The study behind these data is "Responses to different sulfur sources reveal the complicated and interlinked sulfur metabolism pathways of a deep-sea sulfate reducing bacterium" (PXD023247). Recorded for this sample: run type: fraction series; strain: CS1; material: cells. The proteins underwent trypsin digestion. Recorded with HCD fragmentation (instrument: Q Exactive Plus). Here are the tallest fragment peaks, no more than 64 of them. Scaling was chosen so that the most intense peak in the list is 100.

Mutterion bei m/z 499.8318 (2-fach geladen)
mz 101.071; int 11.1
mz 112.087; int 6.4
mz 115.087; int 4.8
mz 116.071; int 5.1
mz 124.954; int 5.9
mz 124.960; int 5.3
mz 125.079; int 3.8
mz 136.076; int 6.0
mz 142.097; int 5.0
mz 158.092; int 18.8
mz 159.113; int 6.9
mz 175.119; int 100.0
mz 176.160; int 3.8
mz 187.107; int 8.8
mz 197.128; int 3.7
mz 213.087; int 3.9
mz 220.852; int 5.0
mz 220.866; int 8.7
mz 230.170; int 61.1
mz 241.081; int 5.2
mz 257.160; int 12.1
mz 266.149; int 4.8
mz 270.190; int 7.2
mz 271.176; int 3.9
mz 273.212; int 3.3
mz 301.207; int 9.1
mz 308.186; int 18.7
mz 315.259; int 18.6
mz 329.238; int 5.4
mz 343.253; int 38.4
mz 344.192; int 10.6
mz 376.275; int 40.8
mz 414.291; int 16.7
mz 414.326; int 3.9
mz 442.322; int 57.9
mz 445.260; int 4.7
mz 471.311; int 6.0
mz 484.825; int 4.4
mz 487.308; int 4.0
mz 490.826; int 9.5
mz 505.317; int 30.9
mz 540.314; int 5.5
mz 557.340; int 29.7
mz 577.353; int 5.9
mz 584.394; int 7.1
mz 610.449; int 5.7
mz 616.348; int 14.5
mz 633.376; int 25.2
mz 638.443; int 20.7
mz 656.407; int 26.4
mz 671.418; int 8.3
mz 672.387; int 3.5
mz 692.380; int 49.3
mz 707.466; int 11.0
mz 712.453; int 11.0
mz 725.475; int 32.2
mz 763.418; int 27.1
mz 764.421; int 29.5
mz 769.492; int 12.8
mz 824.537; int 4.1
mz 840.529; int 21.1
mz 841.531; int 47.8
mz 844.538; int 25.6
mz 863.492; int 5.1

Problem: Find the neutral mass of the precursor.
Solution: By the relation M = (m/z − 1.00728) × 2, M is 997.649 Da.

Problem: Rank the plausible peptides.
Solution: (+229.16)-IVPVSVR - very high, 98%

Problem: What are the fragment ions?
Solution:
175.119,y1
557.340,y5
656.407,y6
343.253,b1
442.322,b2
638.443,b4
725.475,b5
824.537,b6
158.092,y1-NH3
257.160,y2-NH3
344.192,y3-NH3
540.314,y5-NH3
707.466,b5-H2O
315.259,a1
414.326,a2
610.449,a4
490.826,precursor-H2O^2
112.087,immonium R-NH3
230.170,whole tag

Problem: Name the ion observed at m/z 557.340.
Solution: It is y5 at m/z 557.340: the last 5 residues (PVSVR), charge 1+.

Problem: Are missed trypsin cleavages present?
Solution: Zero missed sites.

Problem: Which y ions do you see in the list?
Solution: y1, y5 and y6.

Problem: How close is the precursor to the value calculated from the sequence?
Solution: Theory gives m/z 499.8316; the error is then +0.3 ppm.